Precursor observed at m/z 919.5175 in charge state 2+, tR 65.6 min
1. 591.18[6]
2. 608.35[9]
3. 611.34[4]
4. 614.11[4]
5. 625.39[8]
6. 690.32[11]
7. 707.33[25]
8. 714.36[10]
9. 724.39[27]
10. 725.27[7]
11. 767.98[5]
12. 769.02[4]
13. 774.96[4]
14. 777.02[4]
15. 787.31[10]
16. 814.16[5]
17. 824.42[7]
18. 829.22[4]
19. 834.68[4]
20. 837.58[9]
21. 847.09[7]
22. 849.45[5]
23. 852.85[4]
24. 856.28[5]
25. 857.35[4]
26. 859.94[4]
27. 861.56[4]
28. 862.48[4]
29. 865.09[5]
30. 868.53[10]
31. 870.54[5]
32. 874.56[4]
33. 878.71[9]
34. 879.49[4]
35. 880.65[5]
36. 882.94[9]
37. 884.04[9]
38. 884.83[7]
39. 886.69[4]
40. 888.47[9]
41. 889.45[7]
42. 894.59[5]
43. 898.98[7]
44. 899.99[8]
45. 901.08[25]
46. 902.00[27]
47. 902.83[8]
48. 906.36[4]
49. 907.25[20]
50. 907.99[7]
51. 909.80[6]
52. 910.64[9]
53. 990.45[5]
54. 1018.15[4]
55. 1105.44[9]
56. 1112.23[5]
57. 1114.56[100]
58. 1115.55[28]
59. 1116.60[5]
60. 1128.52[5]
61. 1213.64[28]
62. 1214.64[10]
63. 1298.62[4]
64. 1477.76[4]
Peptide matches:
1) LAVNNIVPETPSEITLK, probability 0.90
Elemental formula: C82H140N20O27
Calculated monoisotopic mass: 1837.0197 Da
Precursor mass error: +0.4 ppm
Intensity explained: 47%
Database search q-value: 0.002
Order not fixed by the main ion series: L1-I6, P8-E9, S12-I14, T15-K17
Labelled peaks:
- 608.35: b6-NH3
- 625.39: b6
- 690.32: y6
- 707.33: b7-NH3
- 724.39: b7
- 725.27: b7 M+1
- 787.31: y7
- 870.54: y8-H2O
- 888.47: y8
- 910.64: precursor-H2O++
- 1114.56: y10
- 1115.55: y10 M+1
- 1213.64: y11
- 1214.64: y11 M+1
- 1477.76: b14

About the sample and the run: Proteolytic enzyme: trypsin. Fragmentation by CID. The fragment scans are low resolution (about ±0.5 m/z).